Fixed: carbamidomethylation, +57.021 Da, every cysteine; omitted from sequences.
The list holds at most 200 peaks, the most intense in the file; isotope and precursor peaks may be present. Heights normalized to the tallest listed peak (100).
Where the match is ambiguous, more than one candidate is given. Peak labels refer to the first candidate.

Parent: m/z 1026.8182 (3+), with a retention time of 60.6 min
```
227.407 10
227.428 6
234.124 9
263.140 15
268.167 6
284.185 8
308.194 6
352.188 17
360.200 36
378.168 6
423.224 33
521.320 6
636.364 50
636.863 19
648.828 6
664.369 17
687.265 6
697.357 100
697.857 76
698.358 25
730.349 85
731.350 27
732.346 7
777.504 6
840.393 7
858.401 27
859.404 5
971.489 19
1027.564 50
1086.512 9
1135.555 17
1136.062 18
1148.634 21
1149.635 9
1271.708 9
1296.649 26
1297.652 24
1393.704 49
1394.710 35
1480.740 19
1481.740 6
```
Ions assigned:
360.200  y3 +QGR
730.349  y7
858.401  y8 +Q
971.489  y9 +I
1086.512  y10 +D
1296.649  y12 +PL
648.828  y12 2+
1393.704  y13 +P
697.357  y13 2+
1480.740  y14 +S
840.393  y8-H2O
687.265  b8-NH3
234.124  a2
308.194  int PPL
423.224  int PPLD
664.369  int PPLDIQ
697.857  y13 2+ M+1
698.358  y13 2+ M+2
731.350  y7 M+1
859.404  y8 M+1
1297.652  y12 M+1
1394.710  y13 M+1
1481.740  y14 M+1
Proposed sequence: NFGDAAGAGGQLSFGTFSPPLDIQPSADQGR - 90%
Formula: C134H200N38O46; Mass error: -4.9 ppm; Bond coverage: 8 of 30; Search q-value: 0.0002; Source protein: Prepilin-type N-terminal cleavage/methylation domain protein (MXAN_1369, Q1DCJ7); Location: 96-126; Protein's organism: Myxococcus xanthus; Measured neutral mass: 3077.433 Da

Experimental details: Derived from Myxococcus xanthus DK 1622. Sample conditions: strain: DK1622 derivative. Peptides were produced with trypsin as the protease. Recorded on Q Exactive.